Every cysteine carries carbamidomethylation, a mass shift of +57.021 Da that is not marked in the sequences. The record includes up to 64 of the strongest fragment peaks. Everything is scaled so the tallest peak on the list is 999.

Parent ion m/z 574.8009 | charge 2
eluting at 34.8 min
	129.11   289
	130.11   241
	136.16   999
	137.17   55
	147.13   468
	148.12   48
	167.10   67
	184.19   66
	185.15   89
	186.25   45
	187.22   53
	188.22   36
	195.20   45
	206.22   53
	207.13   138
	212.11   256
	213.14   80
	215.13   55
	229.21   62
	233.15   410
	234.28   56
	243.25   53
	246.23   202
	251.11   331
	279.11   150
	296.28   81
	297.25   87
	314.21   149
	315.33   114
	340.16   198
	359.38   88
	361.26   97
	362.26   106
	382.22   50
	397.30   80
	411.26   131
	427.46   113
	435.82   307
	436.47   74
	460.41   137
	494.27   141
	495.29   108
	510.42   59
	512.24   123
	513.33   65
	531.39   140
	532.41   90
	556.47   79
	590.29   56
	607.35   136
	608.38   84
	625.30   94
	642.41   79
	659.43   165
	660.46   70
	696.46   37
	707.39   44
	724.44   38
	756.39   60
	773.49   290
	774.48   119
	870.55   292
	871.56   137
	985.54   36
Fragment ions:
147.13 → y1+ +K
246.23 → y2+ +V
359.38 → y3+ +I
460.41 → y4+ +T
531.39 → y5+ +A
659.43 → y6+ +Q
773.49 → y7+ +N
870.55 → y8+ +P
435.82 → y8++
279.11 → b2+ +YD
129.11 → y1-H2O+
229.21 → y2-NH3+
642.41 → y6-NH3+
756.39 → y7-NH3+
251.11 → a2+
590.29 → a5+
660.46 → y6+ isotope
774.48 → y7+ isotope
871.56 → y8+ isotope
Interpretation: YDPNQATIVK
ID confidence: secure
Molecular formula: C51H81N13O17
Monoisotopic mass: 1147.5873 Da
Precursor mass error: -0.1 ppm
Explained intensity: 40%
Cleavages seen: 8 of 9
Neutral mass: 1147.587 Da

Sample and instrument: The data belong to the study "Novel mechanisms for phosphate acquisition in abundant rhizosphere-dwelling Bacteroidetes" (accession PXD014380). Organism(s): Flavobacterium sp. 316. Enzyme used for proteolysis: trypsin. Run on Orbitrap Fusion ETD. Fragment masses are of low resolution, good to about 0.5 m/z.